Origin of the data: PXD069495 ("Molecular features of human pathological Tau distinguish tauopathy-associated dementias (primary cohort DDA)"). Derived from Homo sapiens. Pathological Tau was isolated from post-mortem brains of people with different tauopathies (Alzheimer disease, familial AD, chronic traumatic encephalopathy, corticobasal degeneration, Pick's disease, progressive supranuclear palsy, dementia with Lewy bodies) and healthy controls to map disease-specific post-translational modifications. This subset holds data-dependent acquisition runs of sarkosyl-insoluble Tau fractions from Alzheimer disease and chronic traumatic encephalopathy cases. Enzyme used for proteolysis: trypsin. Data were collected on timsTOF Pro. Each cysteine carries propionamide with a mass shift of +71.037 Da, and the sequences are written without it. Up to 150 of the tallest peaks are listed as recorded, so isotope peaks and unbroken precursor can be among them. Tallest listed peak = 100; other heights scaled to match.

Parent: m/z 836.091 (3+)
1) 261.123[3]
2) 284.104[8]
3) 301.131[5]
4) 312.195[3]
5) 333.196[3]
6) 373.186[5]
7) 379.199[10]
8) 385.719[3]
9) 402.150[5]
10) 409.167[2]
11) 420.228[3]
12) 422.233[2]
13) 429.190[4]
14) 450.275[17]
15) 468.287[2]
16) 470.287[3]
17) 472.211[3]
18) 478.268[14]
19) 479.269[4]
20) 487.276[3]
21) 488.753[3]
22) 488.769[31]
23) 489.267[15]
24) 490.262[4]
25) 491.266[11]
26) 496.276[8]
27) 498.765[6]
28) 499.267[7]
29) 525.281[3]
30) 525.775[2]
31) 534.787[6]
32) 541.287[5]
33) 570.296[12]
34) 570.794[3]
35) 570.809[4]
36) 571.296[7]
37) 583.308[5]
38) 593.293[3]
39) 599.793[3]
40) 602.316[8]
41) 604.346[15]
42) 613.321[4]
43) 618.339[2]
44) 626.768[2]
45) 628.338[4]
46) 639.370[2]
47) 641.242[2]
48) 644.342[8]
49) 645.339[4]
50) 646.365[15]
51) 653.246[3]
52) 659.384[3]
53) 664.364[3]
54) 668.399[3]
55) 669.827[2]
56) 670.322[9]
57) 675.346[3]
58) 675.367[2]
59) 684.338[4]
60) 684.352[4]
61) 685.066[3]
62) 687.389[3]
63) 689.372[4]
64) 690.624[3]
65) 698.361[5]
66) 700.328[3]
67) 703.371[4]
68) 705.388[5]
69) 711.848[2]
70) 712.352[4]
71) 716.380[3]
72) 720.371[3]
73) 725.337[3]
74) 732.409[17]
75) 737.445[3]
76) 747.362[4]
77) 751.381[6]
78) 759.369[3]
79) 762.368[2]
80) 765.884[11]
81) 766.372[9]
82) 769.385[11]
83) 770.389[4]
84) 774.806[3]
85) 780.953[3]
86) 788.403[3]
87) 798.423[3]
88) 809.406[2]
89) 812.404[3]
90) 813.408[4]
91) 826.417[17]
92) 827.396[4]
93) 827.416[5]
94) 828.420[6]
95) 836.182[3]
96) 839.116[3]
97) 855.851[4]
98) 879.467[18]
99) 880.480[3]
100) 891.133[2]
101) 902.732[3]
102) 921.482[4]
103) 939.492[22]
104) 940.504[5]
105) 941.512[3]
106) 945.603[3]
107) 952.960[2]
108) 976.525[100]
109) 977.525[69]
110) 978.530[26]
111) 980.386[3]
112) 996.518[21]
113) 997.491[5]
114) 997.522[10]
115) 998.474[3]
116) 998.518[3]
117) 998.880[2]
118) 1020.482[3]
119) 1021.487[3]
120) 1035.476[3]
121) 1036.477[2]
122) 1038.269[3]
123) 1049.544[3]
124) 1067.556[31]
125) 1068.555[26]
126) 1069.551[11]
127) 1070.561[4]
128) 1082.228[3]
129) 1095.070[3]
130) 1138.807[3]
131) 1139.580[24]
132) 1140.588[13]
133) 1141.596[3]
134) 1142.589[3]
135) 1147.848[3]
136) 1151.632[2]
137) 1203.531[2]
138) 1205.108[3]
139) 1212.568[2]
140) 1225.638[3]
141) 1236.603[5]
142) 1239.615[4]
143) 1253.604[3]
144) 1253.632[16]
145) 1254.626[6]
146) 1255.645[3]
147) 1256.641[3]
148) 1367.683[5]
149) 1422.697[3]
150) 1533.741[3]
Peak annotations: int YP (261.123) | int WN (301.131) | a3 (312.195) | y2 (333.196) | int PFQ (373.186) | b4-H2O (379.199) | y3 (420.228) | int GAWN (429.190) | b5-H2O (478.268) | b5-H2O+i (479.269) | y8²⁺ (488.769) | y8²⁺+i (489.267) | y4 (491.266) | b5 (496.276) | y9²⁺ (570.296) | y9²⁺+i (570.794) | y5 (604.346) | int PFQIAS (644.342) | b6 (670.322) | y11-NH3²⁺ (711.848) | y11-NH3²⁺+i (712.352) | y11²⁺ (720.371) | y6 (732.409) | y12-NH3²⁺ (747.362) | b7-H2O (751.381) | b7 (769.385) | b7+i (770.389) | a8 (798.423) | b8 (826.417) | b8+i (827.416) | y7 (879.467) | b9-H2O (921.482) | b9 (939.492) | b9+i (940.504) | b9+2i (941.512) | y8 (976.525) | y8+i (977.525) | y8+2i (978.530) | b10 (996.518) | y17-NH3²⁺ (997.491) | b10+i (997.522) | b10+2i (998.518) | b11-H2O (1049.544) | b11 (1067.556) | b11+i (1068.555) | b11+2i (1069.551) | b11+3i (1070.561) | y9 (1139.580) | y9+i (1140.588) | y9+2i (1141.596) | a12 (1225.638) | y10-NH3 (1236.603) | b12 (1253.632) | b12+i (1254.626) | b13 (1367.683) | y11-NH3 (1422.697)
Hits:
1. EPLGVCVGIGAWNYPFQIASWK 99%
Theoretical neutral mass: 2505.2515 Da; Backbone bonds with an ion: 16 of 21; Taxon: Homo sapiens; Observed mass: 2505.251 Da; Residues the ladder does not order: E1-V5, W21-K22